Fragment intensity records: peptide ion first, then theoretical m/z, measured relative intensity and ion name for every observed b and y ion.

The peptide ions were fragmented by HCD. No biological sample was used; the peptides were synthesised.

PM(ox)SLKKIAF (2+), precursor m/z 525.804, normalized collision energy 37
166.086 : 10000 = y1
245.095 : 5078 = b2
237.123 : 4487 = y2
407.746 : 2805 = b7++
443.265 : 2788 = b8++
351.204 : 2112 = b6++
478.302 : 2056 = y4
806.513 : 1968 = y7
701.401 : 1763 = b6
606.397 : 1512 = y5
332.127 : 1509 = b3
445.212 : 1381 = b4
573.307 : 1132 = b5
953.549 : 1021 = y8
477.278 : 1012 = y8++
814.486 : 745 = b7
719.481 : 616 = y6
403.760 : 453 = y7++
885.523 : 369 = b8

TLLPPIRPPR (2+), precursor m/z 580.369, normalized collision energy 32
416.761 : 10000 = y7++
215.139 : 4688 = b2
832.515 : 4443 = y7
473.303 : 2413 = y8++
175.119 : 1862 = y1
369.224 : 958 = y3
735.462 : 934 = y6
328.223 : 642 = b3
945.599 : 592 = y8
791.514 : 570 = b7
368.235 : 326 = y6++
529.845 : 239 = y9++
272.172 : 232 = y2

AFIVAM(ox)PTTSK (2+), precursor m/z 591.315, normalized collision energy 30
751.365 : 10000 = y7
850.434 : 9727 = y8
219.113 : 9077 = b2
533.293 : 5796 = y5
332.197 : 4663 = b3
963.518 : 4014 = y9
680.328 : 2566 = y6
482.263 : 1081 = y9++
335.193 : 602 = y3
376.186 : 575 = y7++
425.721 : 561 = y8++
431.265 : 381 = b4
147.113 : 346 = y1
234.145 : 326 = y2
502.302 : 136 = b5
436.240 : 132 = y4
649.338 : 100 = b6